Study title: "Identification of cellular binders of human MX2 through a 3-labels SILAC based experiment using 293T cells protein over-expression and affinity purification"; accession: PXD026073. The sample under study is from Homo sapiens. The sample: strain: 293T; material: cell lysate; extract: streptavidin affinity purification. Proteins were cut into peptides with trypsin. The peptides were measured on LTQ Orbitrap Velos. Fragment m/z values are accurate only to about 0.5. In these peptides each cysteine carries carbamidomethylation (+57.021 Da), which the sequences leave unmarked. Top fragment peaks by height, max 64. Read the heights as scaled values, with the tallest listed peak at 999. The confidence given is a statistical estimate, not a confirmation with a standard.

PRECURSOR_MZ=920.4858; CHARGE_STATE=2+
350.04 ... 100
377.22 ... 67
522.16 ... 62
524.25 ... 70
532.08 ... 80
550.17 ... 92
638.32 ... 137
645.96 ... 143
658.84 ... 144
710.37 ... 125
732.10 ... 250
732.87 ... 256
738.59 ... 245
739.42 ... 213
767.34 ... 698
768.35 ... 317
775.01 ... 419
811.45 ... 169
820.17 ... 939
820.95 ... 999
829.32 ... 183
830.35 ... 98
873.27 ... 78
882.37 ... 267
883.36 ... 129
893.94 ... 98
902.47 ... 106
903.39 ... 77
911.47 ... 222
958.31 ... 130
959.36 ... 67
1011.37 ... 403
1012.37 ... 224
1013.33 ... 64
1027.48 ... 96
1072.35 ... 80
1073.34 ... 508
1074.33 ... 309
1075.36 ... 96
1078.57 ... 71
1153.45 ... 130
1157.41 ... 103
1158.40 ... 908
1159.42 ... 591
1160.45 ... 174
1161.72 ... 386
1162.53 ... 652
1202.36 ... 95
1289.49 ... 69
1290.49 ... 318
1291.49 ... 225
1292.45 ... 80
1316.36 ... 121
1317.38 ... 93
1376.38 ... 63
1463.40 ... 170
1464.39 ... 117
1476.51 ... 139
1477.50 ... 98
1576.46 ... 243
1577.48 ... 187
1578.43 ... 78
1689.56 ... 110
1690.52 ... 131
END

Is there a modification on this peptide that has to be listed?
Yes, as follows: a SILAC label on K6 and a SILAC label on K15.

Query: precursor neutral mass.
Taking the proton mass 1.00728 off the m/z and then multiplying by 2 gives 1838.957 Da.

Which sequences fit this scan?
SIYGEK(+4)FEDENFILK(+4) (high)

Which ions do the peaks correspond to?
377.22 (y3) | 522.16 (a5) | 524.25 (y4) | 532.08 (b5-H2O) | 550.17 (b5) | 638.32 (y5) | 645.96 (y10²⁺) | 658.84 (b11²⁺) | 710.37 (y11²⁺) | 767.34 (y6) | 768.35 (y6 M+1) | 820.17 (y13²⁺) | 829.32 (b7) | 830.35 (b7 M+1) | 882.37 (y7) | 883.36 (y7 M+1) | 911.47 (p-H2O²⁺) | 958.31 (b8) | 959.36 (b8 M+1) | 1011.37 (y8) | 1012.37 (y8 M+1) | 1073.34 (b9) | 1074.33 (b9 M+1) | 1158.40 (y9) | 1159.42 (y9 M+1) | 1202.36 (b10) | 1290.49 (y10) | 1291.49 (y10 M+1) | 1316.36 (b11) | 1317.38 (b11 M+1) | 1463.40 (b12) | 1464.39 (b12 M+1) | 1476.51 (y12) | 1477.50 (y12 M+1) | 1576.46 (b13) | 1577.48 (b13 M+1) | 1689.56 (b14) | 1690.52 (b14 M+1)

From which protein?
Peptidyl-prolyl cis-trans isomerase A (PPIA, P62937), residues 77 to 91.

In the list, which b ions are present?
b5, b7, b8, b9, b10, b11, b12, b13 and b14.

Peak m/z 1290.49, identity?
Peak m/z 1290.49 -> y10: the last 10 residues (KFEDENFILK), charge 1+.

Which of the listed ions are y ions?
y3, y4, y5, y6, y7, y8, y9, y10, y11, y12 and y13.